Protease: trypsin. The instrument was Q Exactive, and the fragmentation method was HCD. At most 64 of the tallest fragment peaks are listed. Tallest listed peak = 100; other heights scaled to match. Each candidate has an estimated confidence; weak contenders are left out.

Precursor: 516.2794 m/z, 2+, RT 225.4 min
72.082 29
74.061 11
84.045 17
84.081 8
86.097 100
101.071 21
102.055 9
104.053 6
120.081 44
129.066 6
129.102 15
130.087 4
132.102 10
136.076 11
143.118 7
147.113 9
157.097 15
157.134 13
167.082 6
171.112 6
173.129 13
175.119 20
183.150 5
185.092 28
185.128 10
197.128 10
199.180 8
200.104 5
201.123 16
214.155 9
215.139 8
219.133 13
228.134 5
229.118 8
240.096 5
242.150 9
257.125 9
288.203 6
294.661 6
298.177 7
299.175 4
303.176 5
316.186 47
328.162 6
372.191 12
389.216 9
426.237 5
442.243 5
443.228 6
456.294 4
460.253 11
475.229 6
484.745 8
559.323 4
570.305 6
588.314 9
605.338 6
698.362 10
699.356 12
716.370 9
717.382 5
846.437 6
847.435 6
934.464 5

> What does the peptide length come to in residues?
A total of 9 residues.

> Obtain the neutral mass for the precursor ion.
1030.544 Da, obtained as 2 × (m/z − 1.00728).

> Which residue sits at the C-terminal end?
Leucine or isoleucine, symbol L/I.

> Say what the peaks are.
86.10,immonium L/I
316.19,y3
120.08,immonium F
185.09,int PS
101.07,a1
84.05,immonium Q-NH3
201.12,y2-H2O
157.10,int PS-CO
219.13,y2
372.19,b3-NH3
699.36,b6-NH3
460.25,b4
132.10,y1
698.36,b6-H2O
588.31,b5
716.37,b6
242.15,b2
257.13,int QQ
389.22,b3
214.16,a2
298.18,y3-H2O
475.23,int FAQQ
167.08,int PS-H2O
570.31,b5-H2O
443.23,b4-NH3
328.16,int AQQ
442.24,b4-H2O
426.24,y4-H2O
200.10,int AQ

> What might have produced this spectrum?
QLFAQQPSL (very strong, 99%)

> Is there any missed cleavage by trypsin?
There are none.

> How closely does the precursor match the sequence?
The calculated value is m/z 516.2796, and the resulting error is -0.5 ppm.

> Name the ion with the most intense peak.
It is immonium L/I at m/z 86.097: the immonium ion of leucine or isoleucine.